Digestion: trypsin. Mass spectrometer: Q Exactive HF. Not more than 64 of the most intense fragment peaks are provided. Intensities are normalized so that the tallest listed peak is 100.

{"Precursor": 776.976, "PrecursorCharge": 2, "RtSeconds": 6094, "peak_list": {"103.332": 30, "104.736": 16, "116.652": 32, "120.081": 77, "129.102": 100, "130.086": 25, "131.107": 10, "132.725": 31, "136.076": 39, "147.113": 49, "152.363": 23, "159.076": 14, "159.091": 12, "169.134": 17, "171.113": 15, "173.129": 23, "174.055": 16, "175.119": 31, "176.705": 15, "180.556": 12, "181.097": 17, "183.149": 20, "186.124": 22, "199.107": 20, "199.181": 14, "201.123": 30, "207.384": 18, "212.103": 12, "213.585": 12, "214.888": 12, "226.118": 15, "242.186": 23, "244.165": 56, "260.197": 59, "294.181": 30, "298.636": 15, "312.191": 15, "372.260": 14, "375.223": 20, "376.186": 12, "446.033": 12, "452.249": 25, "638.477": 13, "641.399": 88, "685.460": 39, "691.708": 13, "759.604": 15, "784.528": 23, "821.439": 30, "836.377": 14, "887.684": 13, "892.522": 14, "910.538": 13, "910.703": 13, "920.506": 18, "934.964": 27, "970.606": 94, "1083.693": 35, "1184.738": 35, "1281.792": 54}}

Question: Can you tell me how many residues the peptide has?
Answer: 14 residues in total.

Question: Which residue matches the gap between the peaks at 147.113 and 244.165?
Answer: The distance between the peaks is 97.052, which fits the residue mass of proline (P), 97.053.

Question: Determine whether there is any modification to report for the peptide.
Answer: No reportable modification.

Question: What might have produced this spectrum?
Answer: TGLPTIWVTVLKPK 99%

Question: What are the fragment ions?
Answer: y1-H2O 129.10, y1-NH3 130.09, y1 147.11, b2 159.08, imm W 159.09, y2 244.17, LPT-H2O internal 294.18, LPT internal 312.19, y3 372.26, b5-H2O 452.25, y11^2+ 641.40, y6 685.46, y7 784.53, y8 970.61, y9 1083.69, y10 1184.74, y11 1281.79

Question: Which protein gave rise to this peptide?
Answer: Neurogenic locus notch-like protein 2 (Notch2, A0A2B4RJK3), residues 993 to 1006.

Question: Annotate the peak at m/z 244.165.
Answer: The peak at m/z 244.165 belongs to y2, i.e. the last 2 residues (PK), charge 1+.

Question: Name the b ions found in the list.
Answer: b2.

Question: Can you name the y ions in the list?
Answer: y1, y2, y3, y6, y7, y8, y9, y10 and y11.